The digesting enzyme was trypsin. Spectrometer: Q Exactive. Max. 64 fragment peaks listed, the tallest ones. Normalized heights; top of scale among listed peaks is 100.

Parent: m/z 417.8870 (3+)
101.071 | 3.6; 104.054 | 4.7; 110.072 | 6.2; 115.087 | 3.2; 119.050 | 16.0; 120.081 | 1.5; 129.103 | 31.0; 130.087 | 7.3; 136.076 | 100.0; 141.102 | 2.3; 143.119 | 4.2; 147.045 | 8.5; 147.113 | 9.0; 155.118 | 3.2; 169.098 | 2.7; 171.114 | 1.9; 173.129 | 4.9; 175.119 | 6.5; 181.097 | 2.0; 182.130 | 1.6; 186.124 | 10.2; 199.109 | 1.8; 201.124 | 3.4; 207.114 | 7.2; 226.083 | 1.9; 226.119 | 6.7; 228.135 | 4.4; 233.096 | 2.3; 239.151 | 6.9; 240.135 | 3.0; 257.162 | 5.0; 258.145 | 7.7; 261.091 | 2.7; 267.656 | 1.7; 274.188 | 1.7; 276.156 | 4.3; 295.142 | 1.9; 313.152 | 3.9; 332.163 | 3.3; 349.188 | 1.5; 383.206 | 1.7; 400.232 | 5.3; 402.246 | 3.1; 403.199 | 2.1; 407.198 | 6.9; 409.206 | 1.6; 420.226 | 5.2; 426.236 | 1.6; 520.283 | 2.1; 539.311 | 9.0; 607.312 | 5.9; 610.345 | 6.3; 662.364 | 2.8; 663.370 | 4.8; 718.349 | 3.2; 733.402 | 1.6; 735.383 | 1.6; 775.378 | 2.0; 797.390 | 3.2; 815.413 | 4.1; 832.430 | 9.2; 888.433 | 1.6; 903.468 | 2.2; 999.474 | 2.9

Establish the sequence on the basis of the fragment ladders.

Converting the precursor at m/z 417.8870 (3+) to neutral mass gives 1250.639 Da.

y series | from C-terminus | start H2O + H+ (19.018):
y1 147.113: +128.095 = K
y2 276.156: +129.043 = E
y3 407.198: +131.042 = M
y4 520.283: +113.085 = L/I
y5 607.312: +87.029 = S
y6 735.383: +128.071 = Q
y7 832.430: +97.047 = P
y8 903.468: +71.038 = A
Difference between MH+ and the last y ion: 348.18 = a gap, left open

b-ion ladder, read starting at the N-terminus, from a single proton (1.007):
b? 349.188: +348.181 = a gap, left open
b? 420.226: +71.038 = A

So far the sequence reads (348.181 Da)APQSLMEK, with masses in place of the unread parts. Any L could be I.

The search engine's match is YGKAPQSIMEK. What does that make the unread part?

348.181: YGK, 348.180 by calculation
Peptide mass: 1250.633 Da (calculated).

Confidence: high
Explained peaks: 101.071 [Imm-Q] | 104.054 [Imm-M] | 129.103 [y1-H2O] | 130.087 [y1-NH3] | 136.076 [Imm-Y] | 141.102 [int(AP-CO)] | 147.113 [y1] | 169.098 [int(AP)] | 173.129 [int(SI-CO)] | 186.124 [int(GK)] | 201.124 [int(SI)] | 226.119 [int(PQ)] | 233.096 [int(ME-CO)] | 257.162 [int(GKA)] | 258.145 [y2-H2O] | 261.091 [int(ME)] | 276.156 [y2] | 295.142 [int(PQS-H2O)] | 313.152 [int(PQS)] | 332.163 [b3-NH3] | 349.188 [b3] | 403.199 [b4-NH3] | 407.198 [y3] | 420.226 [b4] | 426.236 [int(PQSI)] | 520.283 [y4] | 607.312 [y5] | 718.349 [y6-NH3] | 735.383 [y6] | 832.430 [y7] | 903.468 [y8]
Probably co-isolated: AYQDYAHQVR, 3+, precursor 417.54. Ions: 175.119 [y1] | 274.188 [y2] | 402.246 [y3] | 539.311 [y4] | 610.345 [y5] | 888.433 [y7]